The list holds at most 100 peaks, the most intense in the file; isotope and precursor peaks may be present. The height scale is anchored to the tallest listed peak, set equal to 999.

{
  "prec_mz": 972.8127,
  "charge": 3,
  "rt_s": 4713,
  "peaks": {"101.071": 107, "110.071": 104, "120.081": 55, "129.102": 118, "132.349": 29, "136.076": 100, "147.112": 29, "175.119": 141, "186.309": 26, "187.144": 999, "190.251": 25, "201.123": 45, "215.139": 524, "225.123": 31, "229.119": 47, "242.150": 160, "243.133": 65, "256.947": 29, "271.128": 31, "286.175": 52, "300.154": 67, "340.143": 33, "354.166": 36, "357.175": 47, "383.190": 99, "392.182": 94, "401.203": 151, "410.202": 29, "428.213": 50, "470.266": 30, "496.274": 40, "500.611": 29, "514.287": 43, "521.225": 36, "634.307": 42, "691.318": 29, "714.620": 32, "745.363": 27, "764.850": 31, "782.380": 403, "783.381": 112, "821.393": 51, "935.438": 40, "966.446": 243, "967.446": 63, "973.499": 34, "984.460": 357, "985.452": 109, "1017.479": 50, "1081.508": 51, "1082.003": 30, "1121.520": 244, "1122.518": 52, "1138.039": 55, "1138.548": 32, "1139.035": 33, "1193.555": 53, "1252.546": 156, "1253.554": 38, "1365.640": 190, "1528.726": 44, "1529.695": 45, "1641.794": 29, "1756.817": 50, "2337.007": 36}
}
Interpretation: TLADLQLEYLDLYLMHW[Oxidation]PYAFER [0.95]
PTMs: oxidation on W17
Chemical formula: C138H198N30O38S
Mass error: -1.4 ppm
Cleavages seen: 16 of 22
From protein: Aldo-keto reductase family 1 member A1 (AKR1A1, P14550)
Residues: 98-120
Residues the ladder does not order: T1-L2, E8-Y9, P18-E22
Labelled peaks: 101.071 imm Q | 110.071 imm H | 120.081 imm F | 136.076 imm Y | 175.119 y1 | 187.144 a2 | 201.123 int. DL-CO | 215.139 b2 | 225.123 int. LE-H2O | 229.119 int. DL | 242.150 int. LQ | 243.133 int. LE | 286.175 b3 | 300.154 int. LAD | 340.143 int. HW[Oxidation] | 357.175 int. DLQ | 383.190 b4-H2O | 392.182 int. YLD | 401.203 b4 | 428.213 int. ADLQ | 496.274 b5-H2O | 514.287 b5 | 521.225 int. EYLD | 764.850 y11^2 | 782.380 y6 | 783.381 y6 isotope | 821.393 y12^2 | 935.438 y14^2 | 966.446 y7-H2O | 967.446 y7-H2O isotope | 984.460 y7 | 1081.508 y16^2 | 1082.003 y16^2 isotope | 1121.520 y8 | 1122.518 y8 isotope | 1138.039 y17^2 | 1138.548 y17^2 isotope | 1193.555 y18-NH3^2 | 1252.546 y9 | 1253.554 y9 isotope | 1365.640 y10 | 1528.726 y11 | 1641.794 y12 | 1756.817 y13

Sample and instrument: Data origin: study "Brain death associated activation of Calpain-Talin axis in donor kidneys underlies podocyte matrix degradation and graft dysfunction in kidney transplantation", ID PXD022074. Derived from Homo sapiens. The sample: run type: fraction series; material: kidney cortex biopsy, pooled; fraction: gel slice 16. Cleavage enzyme: trypsin. The data come from Q Exactive HF.